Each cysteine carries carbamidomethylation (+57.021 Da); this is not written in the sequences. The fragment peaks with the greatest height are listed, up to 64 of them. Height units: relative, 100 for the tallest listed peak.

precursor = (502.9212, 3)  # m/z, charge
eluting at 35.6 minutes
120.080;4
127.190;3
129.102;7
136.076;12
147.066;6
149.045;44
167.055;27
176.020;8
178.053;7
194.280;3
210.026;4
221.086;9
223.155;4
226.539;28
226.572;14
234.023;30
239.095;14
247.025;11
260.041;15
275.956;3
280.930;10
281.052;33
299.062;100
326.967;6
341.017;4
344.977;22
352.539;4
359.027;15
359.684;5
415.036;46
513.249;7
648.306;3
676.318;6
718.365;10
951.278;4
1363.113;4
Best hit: HIDFYIPEAHHK [90%]
Modified residues: none | Calculated mass: 1505.7415 Da | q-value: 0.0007 | Observed mass: 1505.742 Da | Order not fixed by the main ion series: H1-F4, P7-K12
Identified fragments: 136.08 [Imm-Y], 718.37 [y6], 513.25 [b4], 129.10 [y1-H2O], 676.32 [b5], 359.68 [y6++], 120.08 [Imm-F], 223.16 [a2]

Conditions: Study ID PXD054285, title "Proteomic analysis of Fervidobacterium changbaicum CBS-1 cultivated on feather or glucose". Species of origin: Fervidobacterium changbaicum. Sample conditions: strain: CBS-1; genome: CP026721. The proteins underwent trypsin digestion. Data acquired on Orbitrap Exploris 480.